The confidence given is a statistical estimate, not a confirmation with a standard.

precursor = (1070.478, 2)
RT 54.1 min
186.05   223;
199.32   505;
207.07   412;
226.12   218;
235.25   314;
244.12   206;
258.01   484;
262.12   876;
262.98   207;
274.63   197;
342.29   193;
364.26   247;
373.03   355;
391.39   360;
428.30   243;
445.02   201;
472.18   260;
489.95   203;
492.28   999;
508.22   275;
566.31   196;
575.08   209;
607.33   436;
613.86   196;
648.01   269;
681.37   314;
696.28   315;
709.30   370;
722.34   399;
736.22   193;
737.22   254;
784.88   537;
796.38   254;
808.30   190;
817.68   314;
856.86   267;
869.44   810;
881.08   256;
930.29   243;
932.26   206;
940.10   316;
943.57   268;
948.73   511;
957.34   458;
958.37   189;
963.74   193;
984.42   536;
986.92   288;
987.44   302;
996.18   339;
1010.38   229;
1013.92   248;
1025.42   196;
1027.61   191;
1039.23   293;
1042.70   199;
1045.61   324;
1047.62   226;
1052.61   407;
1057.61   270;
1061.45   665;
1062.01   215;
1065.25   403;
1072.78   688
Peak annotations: [(262.12, "y2 +DK"), (391.39, "y3 +E"), (492.28, "y4 +T"), (607.33, "y5 +D"), (722.34, "y6 +D"), (869.44, "y7 +F"), (984.42, "y8 +D"), (784.88, "y13++"), (856.86, "y15++ +SG"), (957.34, "y17++ +SN"), (1013.92, "y18++ +I"), (428.30, "b4"), (709.30, "b7 +SGH"), (796.38, "b8 +S"), (943.57, "b9 +F"), (1057.61, "b10 +N"), (940.10, "b17++"), (199.32, "a2"), (681.37, "a7"), (1061.45, "precursor-H2O++")]
Best hit: IISNSGHSFNVDFDDTEDK (0.99)
PTMs: none | Monoisotopic mass: 2138.9393 Da | Cleavages seen: 15 of 18 | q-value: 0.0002 | Protein: Carbonic anhydrase 13 (Ca13, Q9D6N1) | Observed mass: 2138.941 Da

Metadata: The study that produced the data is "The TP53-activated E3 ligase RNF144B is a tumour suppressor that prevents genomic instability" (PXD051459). Source organism: Mus musculus. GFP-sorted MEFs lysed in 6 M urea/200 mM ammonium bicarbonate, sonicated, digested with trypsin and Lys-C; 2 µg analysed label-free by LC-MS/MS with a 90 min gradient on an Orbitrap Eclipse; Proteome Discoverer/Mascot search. Enzyme used for proteolysis: trypsin. Fragmentation: HCD; instrument: Orbitrap Eclipse. Fragments were measured at unit resolution, so match them within 0.5 m/z.